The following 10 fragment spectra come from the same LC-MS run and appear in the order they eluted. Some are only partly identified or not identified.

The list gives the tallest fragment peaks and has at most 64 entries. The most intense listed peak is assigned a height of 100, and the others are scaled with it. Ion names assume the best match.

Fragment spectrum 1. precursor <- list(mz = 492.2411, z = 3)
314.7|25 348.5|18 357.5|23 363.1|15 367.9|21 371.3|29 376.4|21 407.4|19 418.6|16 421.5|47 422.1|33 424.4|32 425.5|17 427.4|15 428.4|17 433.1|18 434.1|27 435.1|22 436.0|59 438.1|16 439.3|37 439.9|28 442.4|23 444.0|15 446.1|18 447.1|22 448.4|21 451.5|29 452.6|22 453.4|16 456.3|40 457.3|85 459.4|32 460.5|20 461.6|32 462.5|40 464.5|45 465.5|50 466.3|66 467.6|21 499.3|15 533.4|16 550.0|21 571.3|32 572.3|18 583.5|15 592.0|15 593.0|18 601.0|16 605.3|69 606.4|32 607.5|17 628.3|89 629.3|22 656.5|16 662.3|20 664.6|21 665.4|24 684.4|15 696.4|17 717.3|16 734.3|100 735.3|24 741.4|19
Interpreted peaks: 314.7 [b6++], 367.9 [y6++], 371.3 [b7++], 376.4 [y3], 424.4 [y7++], 436.0 [b8++], 442.4 [b5], 601.0 [b11++ or y10-H2O++], 605.3 [y5], 606.4 [y5 iso1], 628.3 [b6], 629.3 [b6 iso1], 734.3 [y6], 735.3 [y6 iso1], 741.4 [b7]
Interpretation: KGAGQE[+57.0215]LENDTQK, very low; or [+57.0215]-KGAGQELENDTQK, very low; or K[+57.0215]GAGQELENDTQK, very low
The site of the modification is ambiguous.

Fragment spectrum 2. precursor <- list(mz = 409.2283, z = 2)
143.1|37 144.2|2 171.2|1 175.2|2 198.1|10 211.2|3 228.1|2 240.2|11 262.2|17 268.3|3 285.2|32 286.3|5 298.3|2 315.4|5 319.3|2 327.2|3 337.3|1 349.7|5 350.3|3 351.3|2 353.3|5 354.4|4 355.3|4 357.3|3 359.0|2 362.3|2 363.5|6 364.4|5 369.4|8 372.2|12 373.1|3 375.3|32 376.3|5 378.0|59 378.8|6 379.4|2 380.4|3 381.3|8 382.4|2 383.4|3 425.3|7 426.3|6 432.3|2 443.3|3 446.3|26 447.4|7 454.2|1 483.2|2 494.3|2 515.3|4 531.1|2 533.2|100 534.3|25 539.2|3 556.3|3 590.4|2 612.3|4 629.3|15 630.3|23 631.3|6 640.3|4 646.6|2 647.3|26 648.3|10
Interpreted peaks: 143.1 [a1], 175.2 [y1], 262.2 [y2], 268.3 [b2-NH3], 285.2 [b2], 357.3 [y3-H2O], 372.2 [b3], 373.1 [b3 iso1], 375.3 [y3], 376.3 [y3 iso1], 425.3 [b4-H2O], 443.3 [b4], 446.3 [y4], 447.4 [y4 iso1], 515.3 [y5-H2O], 533.2 [y5], 534.3 [y5 iso1], 556.3 [b5], 629.3 [y6-H2O], 630.3 [y6-NH3], 631.3 [y6-NH3 iso1], 647.3 [y6], 648.3 [y6 iso1]
Interpretation: [+57.0215]-LNSAISR, fairly high
Precursor error: -4.1 ppm

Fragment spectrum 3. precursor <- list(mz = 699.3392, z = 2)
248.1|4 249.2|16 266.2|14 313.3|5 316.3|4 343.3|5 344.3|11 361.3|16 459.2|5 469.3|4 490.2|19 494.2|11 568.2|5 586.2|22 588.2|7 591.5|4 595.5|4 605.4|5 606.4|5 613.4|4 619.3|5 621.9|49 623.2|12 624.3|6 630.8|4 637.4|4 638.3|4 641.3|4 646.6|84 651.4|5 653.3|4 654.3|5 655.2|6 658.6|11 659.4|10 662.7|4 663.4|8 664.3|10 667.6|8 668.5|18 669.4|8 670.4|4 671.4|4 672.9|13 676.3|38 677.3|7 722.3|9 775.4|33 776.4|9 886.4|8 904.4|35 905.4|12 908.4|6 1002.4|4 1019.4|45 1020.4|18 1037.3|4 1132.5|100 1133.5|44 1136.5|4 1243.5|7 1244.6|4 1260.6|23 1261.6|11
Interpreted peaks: 248.1 [b2-H2O], 249.2 [b2-NH3], 266.2 [b2], 361.3 [y3], 490.2 [y4], 494.2 [b4], 605.4 [b5-H2O], 619.3 [y5], 621.9 [y11-H2O++], 623.2 [b5], 624.3 [b5 iso1], 630.8 [y11++], 676.3 [y6], 677.3 [y6 iso1], 722.3 [b6], 775.4 [y7], 776.4 [y7 iso1], 886.4 [y8-H2O], 904.4 [y8], 905.4 [y8 iso1], 908.4 [b8], 1002.4 [y9-NH3], 1019.4 [y9], 1037.3 [b9], 1132.5 [y10], 1133.5 [y10 iso1], 1136.5 [b10], 1243.5 [y11-NH3], 1244.6 [y11-NH3 iso1], 1260.6 [y11], 1261.6 [y11 iso1]
Interpretation: HQLDEVGEEVSR, fairly high
Precursor error: +4.0 ppm
Peptide ends: one end was not made by the enzyme

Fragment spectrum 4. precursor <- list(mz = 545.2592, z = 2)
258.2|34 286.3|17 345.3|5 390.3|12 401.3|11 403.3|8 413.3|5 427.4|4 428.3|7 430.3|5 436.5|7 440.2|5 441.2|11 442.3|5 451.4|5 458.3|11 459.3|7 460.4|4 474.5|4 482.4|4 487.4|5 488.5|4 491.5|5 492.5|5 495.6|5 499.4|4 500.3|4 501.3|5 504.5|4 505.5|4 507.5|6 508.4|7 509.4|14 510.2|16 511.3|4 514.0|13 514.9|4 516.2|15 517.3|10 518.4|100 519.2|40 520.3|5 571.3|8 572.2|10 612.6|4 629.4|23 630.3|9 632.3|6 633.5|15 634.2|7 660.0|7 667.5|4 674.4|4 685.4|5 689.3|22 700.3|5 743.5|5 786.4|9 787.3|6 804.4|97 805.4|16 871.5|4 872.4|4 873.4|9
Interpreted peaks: 258.2 [a2], 286.3 [b2], 390.3 [y3], 401.3 [b3], 440.2 [b4-H2O], 458.3 [b4], 501.3 [y4-H2O], 519.2 [y4], 520.3 [y4 iso1], 571.3 [b5], 632.3 [y5], 689.3 [y6], 700.3 [b6], 786.4 [y7-H2O], 804.4 [y7], 805.4 [y7 iso1]
Interpretation: [+57.0215]-DIDGLETNR, low; or D[+57.0215]IDGLETNR, very low
The site of the modification is ambiguous.

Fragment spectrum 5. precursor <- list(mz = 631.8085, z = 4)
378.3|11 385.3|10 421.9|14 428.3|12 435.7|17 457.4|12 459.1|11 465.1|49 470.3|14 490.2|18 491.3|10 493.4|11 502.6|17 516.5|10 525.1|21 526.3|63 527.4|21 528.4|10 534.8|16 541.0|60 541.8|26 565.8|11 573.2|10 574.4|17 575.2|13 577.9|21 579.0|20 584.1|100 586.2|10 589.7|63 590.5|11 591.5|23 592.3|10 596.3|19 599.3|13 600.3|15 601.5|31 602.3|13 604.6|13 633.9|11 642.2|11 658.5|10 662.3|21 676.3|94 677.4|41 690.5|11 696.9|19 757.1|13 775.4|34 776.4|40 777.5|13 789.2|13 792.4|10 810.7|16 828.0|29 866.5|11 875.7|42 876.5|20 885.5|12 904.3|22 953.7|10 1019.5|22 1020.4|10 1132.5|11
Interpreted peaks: 378.3 [b6++], 435.7 [b7++], 465.1 [b12+++], 490.2 [y4], 541.0 [b14+++], 584.1 [b15+++], 676.3 [y6], 677.4 [y6 iso1], 696.9 [b12++], 757.1 [y13++], 775.4 [y7], 792.4 [y14++], 828.0 [y15++], 875.7 [b15++], 885.5 [y16++], 953.7 [b17++], 1019.5 [y9], 1020.4 [y9 iso1], 1132.5 [y10]
Interpretation: RIDKELDAAN[+0.9840]HQLDEVGEEVSR, medium; or RIDKELDAANHQ[+0.9840]LDEVGEEVSR, very low
The site of the modification is ambiguous.

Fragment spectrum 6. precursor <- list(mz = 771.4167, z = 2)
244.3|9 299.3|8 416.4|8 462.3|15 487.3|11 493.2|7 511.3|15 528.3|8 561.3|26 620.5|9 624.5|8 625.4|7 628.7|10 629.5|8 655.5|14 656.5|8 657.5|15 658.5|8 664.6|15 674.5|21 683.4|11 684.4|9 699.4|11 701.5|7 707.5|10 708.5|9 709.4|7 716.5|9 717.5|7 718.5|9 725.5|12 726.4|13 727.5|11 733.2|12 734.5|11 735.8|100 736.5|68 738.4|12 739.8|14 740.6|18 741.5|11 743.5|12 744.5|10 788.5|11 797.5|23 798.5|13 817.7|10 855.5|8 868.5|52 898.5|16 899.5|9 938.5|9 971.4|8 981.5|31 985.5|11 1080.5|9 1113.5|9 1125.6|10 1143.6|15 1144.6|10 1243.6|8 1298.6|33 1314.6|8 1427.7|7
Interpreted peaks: 244.3 [y2], 299.3 [b3], 462.3 [b4], 511.3 [y6-NH3], 528.3 [y6], 561.3 [b5], 657.5 [y7], 658.5 [y7 iso1], 674.5 [b6], 707.5 [y14++], 736.5 [y8-H2O], 788.5 [b7], 868.5 [y9], 981.5 [y10], 1080.5 [y11], 1113.5 [b10], 1243.6 [y12], 1298.6 [b13], 1314.6 [y13]
Interpretation: [+57.0215]-AVAYVLNPEVGGAPK, medium

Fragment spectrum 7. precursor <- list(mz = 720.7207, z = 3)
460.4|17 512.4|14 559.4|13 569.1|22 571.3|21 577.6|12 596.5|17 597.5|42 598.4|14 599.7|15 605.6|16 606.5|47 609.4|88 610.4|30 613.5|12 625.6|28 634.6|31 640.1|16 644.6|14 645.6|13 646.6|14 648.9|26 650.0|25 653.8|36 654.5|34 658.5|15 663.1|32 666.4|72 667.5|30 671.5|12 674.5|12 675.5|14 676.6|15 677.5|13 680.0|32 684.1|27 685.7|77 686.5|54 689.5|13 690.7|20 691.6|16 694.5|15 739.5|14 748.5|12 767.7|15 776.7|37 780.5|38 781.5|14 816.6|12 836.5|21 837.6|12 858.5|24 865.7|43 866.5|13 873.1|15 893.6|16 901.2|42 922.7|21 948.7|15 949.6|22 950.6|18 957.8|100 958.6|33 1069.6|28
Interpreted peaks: none made
Interpretation: unknown

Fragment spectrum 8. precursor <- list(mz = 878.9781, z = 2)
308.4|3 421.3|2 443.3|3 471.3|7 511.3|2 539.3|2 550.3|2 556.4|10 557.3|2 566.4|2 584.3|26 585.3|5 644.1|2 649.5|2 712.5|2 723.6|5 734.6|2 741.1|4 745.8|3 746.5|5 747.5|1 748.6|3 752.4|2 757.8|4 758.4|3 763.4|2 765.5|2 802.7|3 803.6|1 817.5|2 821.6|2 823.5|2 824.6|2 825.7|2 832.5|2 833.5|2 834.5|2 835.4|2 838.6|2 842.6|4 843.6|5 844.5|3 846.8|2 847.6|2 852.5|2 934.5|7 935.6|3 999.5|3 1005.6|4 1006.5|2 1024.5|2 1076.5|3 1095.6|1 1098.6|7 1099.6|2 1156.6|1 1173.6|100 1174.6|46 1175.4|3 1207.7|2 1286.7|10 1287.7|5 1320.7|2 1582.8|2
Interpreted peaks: 443.3 [a4], 471.3 [b4], 550.3 [y4], 556.4 [a5], 584.3 [b5], 585.3 [b5 iso1], 741.1 [y14++], 748.6 [y6], 752.4 [b7], 823.5 [b8], 852.5 [a9], 934.5 [y8], 935.6 [y8 iso1], 1005.6 [y9], 1006.5 [y9 iso1], 1076.5 [y10], 1173.6 [y11], 1174.6 [y11 iso1], 1207.7 [b12], 1286.7 [y12], 1287.7 [y12 iso1], 1320.7 [b13], 1582.8 [b15]
Interpretation: YLGHLPAAGEVVIFDR, fairly high
Precursor error: +6.2 ppm

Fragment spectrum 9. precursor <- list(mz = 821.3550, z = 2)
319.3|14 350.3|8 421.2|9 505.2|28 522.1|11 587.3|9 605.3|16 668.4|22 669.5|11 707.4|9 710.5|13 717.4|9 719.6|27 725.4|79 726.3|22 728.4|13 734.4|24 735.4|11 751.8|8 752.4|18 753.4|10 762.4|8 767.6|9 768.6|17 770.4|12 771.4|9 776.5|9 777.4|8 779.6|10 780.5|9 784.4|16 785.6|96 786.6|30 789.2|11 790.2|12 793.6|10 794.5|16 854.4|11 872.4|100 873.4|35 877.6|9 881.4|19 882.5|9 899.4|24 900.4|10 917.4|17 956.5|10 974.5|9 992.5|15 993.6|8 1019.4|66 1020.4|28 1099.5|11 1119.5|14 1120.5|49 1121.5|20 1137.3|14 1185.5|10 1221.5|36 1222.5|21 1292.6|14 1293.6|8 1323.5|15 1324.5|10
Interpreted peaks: 319.3 [y3], 350.3 [b3], 421.2 [b4], 505.2 [y5], 522.1 [b5], 605.3 [b6-H2O], 668.4 [y6], 669.5 [y6 iso1], 725.4 [y7], 726.3 [y7 iso1], 728.4 [y13++], 770.4 [b7], 854.4 [y8-H2O], 872.4 [y8], 873.4 [y8 iso1], 899.4 [b8-H2O], 900.4 [b8-H2O iso1], 917.4 [b8], 956.5 [b9-H2O], 974.5 [b9], 1019.4 [y9], 1020.4 [y9 iso1], 1119.5 [b10-H2O], 1120.5 [y10], 1121.5 [y10 iso1], 1221.5 [y11], 1222.5 [y11 iso1], 1292.6 [y12], 1293.6 [y12 iso1], 1323.5 [b12], 1324.5 [b12 iso1]
Interpretation: GEYATTFFGYGEN[+0.9840]GK, fairly high
Precursor error: -2.4 ppm

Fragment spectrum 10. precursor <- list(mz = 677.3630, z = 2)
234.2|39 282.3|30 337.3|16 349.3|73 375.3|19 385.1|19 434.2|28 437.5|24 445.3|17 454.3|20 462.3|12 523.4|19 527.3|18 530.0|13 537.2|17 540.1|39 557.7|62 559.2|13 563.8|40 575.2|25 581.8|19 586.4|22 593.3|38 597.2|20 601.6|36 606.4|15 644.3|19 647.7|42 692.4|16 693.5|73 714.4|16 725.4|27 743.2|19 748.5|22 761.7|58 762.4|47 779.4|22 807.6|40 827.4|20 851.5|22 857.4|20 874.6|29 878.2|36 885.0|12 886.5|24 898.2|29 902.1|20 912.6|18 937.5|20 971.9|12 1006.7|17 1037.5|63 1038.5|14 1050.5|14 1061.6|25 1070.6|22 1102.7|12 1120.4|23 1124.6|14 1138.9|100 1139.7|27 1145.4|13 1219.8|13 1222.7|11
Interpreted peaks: 234.2 [y2], 349.3 [y3], 445.3 [y4-NH3], 462.3 [y4 or b4-H2O], 575.2 [b5-H2O or y5], 593.3 [b5], 692.4 [b6], 761.7 [y7], 779.4 [b7], 874.6 [y8 or b8-H2O], 1037.5 [y9], 1038.5 [y9 iso1], 1102.7 [b10-H2O], 1138.9 [y10]
Interpretation: [+57.0215]-SATYLVSLLDSK, medium

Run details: The biological source of the sample is Pseudomonas putida KT2440. Recorded for this sample: strain: KT2440; material: PHA granules; medium: M63 nitrogen-limited minimal medium with 15 mM sodium octanoate; time: 24 hours; extract: sucrose gradient granule isolation. The digesting enzyme was trypsin. MS2 spectra: CID, acquired on LTQ Orbitrap Velos. Low-resolution MS/MS; allow 0.5 m/z on fragment masses.